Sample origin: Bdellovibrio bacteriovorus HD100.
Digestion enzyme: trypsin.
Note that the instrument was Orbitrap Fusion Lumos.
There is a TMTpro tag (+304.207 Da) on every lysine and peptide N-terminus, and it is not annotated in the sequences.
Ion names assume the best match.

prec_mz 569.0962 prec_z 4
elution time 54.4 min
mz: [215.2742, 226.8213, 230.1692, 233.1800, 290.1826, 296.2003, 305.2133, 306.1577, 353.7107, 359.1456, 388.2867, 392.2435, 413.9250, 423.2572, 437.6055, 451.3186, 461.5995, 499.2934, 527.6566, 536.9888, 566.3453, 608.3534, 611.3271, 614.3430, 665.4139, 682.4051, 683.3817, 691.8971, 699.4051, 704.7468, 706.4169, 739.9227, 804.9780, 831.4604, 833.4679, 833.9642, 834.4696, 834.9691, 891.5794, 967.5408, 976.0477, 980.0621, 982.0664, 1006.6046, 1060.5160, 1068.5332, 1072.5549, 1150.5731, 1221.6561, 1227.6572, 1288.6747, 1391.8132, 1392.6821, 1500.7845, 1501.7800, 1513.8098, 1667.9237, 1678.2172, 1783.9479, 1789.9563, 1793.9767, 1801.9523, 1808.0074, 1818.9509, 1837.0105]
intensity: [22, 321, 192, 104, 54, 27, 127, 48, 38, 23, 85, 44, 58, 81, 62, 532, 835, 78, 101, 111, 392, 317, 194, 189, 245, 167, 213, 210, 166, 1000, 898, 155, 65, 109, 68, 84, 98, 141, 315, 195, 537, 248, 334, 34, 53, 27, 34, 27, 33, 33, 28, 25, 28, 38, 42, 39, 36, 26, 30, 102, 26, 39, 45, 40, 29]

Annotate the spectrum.
intact tag (305.2133); b4²⁺ (353.7107); b1 (392.2435); b6³⁺ (423.2572); y1 (451.3186); b7³⁺ (461.5995); b8³⁺ (499.2934); b9³⁺ (536.9888); y2 (566.3453); b11³⁺ (608.3534); y3 (665.4139); b7-NH3²⁺ (683.3817); b7²⁺ (691.8971); b4 (706.4169); b8-NH3²⁺ (739.9227); b9²⁺ (804.9780); y5 (891.5794); y6 (1006.6046)

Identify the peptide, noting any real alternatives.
{"SGTRKEDLLVDK": "99%"}

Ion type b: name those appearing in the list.
b1, b4, b6, b7, b8, b9 and b11.

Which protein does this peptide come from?
Transcription termination factor Rho (rho, Q6MRL2), residues 524 to 535.

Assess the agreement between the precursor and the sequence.
m/z (calc) = 569.0966; error = -0.7 ppm.

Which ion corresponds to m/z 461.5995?
The signal at m/z 461.5995 corresponds to b7³⁺, namely the first 7 residues (SGTRKED), charge 3+.